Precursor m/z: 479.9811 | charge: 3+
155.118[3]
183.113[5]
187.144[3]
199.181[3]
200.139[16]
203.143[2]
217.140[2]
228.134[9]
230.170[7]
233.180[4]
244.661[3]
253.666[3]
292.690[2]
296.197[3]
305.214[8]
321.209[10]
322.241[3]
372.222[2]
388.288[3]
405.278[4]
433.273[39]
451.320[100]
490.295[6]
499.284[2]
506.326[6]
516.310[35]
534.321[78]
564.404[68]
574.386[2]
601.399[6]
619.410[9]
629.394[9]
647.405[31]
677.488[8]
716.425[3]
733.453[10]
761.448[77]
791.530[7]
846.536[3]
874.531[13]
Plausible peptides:
1. [TMTpro]-QTLNIIK[TMTpro] [0.99]
Modified residues: a TMTpro tag on the N-terminus and a TMTpro tag on K7 | Chemical formula: C53[13C]14H118N12[15N]4O17 | Theoretical neutral mass: 1436.9212 Da | Error: +0.2 ppm | Explained intensity: 87% | Bond coverage: 6 of 6 | From protein: Alpha-2-HS-glycoprotein (AHSG, A0A9F2WAQ5) | Taxon: Python bivittatus | Residues the ladder does not order: none
What each peak is:
mz,ion
451.320,y1
564.404,y2
677.488,y3
791.530,y4
433.273,b1
534.321,b2
647.405,b3
761.448,b4
874.531,b5
516.310,b2-H2O
629.394,b3-H2O
405.278,a1
506.326,a2
619.410,a3
733.453,a4
846.536,a5
200.139,internal-LN-CO
228.134,internal-LN
305.214,tag ion

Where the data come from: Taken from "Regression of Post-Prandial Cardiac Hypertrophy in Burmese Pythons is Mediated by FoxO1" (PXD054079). The sample was taken from Python bivittatus. Cleavage enzyme: trypsin. Spectra from Q Exactive HF-X. Where isotope peaks gave a fragment's charge, it was converted to its singly charged m/z.